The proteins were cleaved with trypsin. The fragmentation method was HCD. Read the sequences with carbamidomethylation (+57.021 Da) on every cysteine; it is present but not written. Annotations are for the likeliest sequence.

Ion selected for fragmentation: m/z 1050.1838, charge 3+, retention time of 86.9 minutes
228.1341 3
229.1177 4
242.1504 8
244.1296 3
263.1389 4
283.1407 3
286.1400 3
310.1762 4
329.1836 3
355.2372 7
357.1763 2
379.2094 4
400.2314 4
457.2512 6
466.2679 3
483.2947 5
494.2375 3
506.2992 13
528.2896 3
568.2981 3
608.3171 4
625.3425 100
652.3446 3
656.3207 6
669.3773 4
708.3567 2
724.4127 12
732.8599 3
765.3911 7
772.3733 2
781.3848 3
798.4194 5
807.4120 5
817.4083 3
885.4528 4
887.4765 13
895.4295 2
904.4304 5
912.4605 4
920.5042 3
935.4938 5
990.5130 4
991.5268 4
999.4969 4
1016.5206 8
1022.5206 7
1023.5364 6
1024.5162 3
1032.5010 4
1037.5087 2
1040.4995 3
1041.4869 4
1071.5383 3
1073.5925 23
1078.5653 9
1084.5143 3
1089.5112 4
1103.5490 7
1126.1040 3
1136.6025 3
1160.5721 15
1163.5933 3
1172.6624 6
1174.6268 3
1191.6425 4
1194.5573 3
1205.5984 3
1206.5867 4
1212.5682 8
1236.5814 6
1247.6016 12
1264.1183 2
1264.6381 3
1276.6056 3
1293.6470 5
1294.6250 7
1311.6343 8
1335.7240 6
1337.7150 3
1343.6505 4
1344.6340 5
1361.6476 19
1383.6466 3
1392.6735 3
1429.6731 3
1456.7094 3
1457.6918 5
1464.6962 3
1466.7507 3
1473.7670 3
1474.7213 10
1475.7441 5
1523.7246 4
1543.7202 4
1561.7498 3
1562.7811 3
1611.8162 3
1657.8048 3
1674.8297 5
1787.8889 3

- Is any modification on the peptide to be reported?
  Yes, modified as follows: deamidation on N8.

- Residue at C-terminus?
  R = arginine.

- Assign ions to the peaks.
  400.2314 [y3]; 457.2512 [y4]; 528.2896 [y5]; 625.3425 [y6]; 724.4127 [y7]; 887.4765 [y8]; 1016.5206 [y9]; 1103.5490 [y10]; 1160.5721 [y11]; 1247.6016 [y12]; 1361.6476 [y13]; 242.1504 [b2]; 355.2372 [b3]; 483.2947 [b4]; 669.3773 [b5]; 798.4194 [b6]; 912.4605 [b7]; 1084.5143 [b9]; 1212.5682 [b10]; 1311.6343 [b11]; 1561.7498 [b13]; 1674.8297 [b14]; 1787.8889 [b15]; 608.3171 [y6-NH3]; 999.4969 [y9-NH3]; 1343.6505 [y13-H2O]; 1344.6340 [y13-NH3]; 1024.5162 [y19-NH3++]; 466.2679 [b4-NH3]; 652.3446 [b5-NH3]; 781.3848 [b6-NH3]; 895.4295 [b7-NH3]; 1194.5573 [b10-H2O]; 1294.6250 [b11-NH3]; 1456.7094 [b12-H2O]; 1457.6918 [b12-NH3]; 1543.7202 [b13-H2O]; 1657.8048 [b14-NH3]; 228.1341 [internal-QV]; 263.1389 [internal-VY]; 283.1407 [internal-GPQ]

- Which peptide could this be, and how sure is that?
    QLIQWENN[Deamidated]GQVYSLLNSGSEYVPAGPQR, probability 95%

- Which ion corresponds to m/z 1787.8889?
  It is b15 at m/z 1787.8889: the first 15 residues (QLIQWENNGQVYSLL), charge 1+.

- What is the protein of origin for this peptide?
  Lysyl oxidase homolog 1 (LOXL1, Q08397), residues 41 to 68.

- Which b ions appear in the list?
  b2, b3, b4, b5, b6, b7, b9, b10, b11, b13, b14 and b15.

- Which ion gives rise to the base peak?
  Assignment for m/z 625.3425: y6, i.e. the last 6 residues (PAGPQR), charge 1+.